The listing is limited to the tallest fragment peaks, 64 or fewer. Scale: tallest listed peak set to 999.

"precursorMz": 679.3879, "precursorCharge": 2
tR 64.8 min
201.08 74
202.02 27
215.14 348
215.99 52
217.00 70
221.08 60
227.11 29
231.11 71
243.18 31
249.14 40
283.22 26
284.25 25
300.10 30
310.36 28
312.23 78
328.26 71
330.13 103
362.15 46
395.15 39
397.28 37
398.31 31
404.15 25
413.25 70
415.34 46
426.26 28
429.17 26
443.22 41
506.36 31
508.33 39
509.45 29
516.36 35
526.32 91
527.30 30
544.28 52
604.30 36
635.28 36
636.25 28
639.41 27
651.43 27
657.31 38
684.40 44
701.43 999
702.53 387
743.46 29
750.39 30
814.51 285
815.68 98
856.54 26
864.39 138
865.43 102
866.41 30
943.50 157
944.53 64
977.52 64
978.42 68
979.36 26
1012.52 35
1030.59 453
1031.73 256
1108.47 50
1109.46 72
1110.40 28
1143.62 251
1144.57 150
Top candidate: TLLSELPSLQTR - 99%
Modified residues: none | Chemical formula: C59H104N16O20 | Calculated mass: 1356.7613 Da | Precursor mass error: -0.0 ppm | Share of listed intensity explained: 69% | Backbone bonds with an ion: 7 of 11 | Taxon: Arabidopsis thaliana | Precursor neutral mass: 1356.761 Da | Stretches of unproven order: T1-L2, S8-L9, Q10-R12
Interpreted peaks:
404.15	y(3)
604.30	y(5)
701.43	y(6)
814.51	y(7)
943.50	y(8)
1030.59	y(9)
1143.62	y(10)
215.14	b(2)
328.26	b(3)
415.34	b(4)
544.28	b(5)
657.31	b(6)
684.40	y(6)-NH3
1012.52	y(9)-H2O
310.36	b(3)-H2O
397.28	b(4)-H2O
526.32	b(5)-H2O
639.41	b(6)-H2O
516.36	a(5)
527.30	b(5)-H2O isotope
702.53	y(6) isotope
815.68	y(7) isotope
944.53	y(8) isotope
1031.73	y(9) isotope
1144.57	y(10) isotope

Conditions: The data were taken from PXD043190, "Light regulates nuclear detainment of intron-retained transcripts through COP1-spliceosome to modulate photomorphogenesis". Source organism: Arabidopsis thaliana. Recorded for this sample: genotype: DCS5 overexpression (YFP tag); treatment: immunoprecipitation bait DCS5 (YFP tag). Protease for the digest: trypsin. Instrument: Orbitrap Fusion; fragmentation: HCD. Low-resolution MS/MS; allow 0.5 m/z on fragment masses.